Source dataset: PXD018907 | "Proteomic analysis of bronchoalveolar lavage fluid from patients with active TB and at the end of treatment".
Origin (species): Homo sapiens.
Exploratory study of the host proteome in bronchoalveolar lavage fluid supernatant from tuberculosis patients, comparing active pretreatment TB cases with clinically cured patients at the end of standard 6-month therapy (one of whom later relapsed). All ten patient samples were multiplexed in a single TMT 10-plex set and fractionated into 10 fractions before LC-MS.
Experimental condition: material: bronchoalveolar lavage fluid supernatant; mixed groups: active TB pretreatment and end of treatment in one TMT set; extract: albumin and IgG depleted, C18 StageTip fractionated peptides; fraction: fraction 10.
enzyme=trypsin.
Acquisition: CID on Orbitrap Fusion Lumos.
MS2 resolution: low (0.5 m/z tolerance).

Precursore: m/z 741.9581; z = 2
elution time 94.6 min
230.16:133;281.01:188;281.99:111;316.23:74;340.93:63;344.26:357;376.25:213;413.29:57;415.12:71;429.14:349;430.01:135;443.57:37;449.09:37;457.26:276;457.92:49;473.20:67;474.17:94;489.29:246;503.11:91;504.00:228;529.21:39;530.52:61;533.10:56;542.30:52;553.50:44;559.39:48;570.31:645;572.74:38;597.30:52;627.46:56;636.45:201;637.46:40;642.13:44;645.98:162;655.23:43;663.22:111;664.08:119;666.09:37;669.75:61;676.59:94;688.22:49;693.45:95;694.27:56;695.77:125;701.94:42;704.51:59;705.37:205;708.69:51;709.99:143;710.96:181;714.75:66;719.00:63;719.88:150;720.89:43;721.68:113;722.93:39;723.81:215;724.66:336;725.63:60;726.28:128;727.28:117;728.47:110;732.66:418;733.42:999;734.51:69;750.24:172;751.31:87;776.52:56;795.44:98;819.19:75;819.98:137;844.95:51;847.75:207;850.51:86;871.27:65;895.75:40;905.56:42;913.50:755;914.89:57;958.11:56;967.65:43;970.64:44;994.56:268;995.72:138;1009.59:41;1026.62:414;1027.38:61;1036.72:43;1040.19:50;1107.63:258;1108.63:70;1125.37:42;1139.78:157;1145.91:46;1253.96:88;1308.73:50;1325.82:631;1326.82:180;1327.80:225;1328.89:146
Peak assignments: [(376.25, "y1"), (489.29, "y2"), (636.45, "y3"), (913.50, "y5"), (1026.62, "y6"), (1139.78, "y7"), (344.26, "b1"), (457.26, "b2"), (570.31, "b3"), (994.56, "b6"), (1107.63, "b7"), (1009.59, "y6-NH3"), (316.23, "a1"), (429.14, "a2"), (542.30, "a3"), (732.66, "p-H2O 2+"), (637.46, "y3 isotope"), (995.72, "b6 isotope"), (1108.63, "b7 isotope")]
Best match: (tmt)-NILYNFLK(tmt) (prob. 0.99)
Modifications: a TMT 6/10/11-plex tag on the N-terminus and a TMT 6/10/11-plex tag on K8
Formula: C66[13C]8H117N13[15N]2O16
Precursor error: +0.3 ppm
Backbone bonds with an ion: 6 of 7
Protein: Beta-1,3-galactosyl-O-glycosyl-glycoprotein beta-1,6-N-acetylglucosaminyltransferase 3 (GCNT3, O95395)
Location: 54-61
Observed mass: 1481.902 Da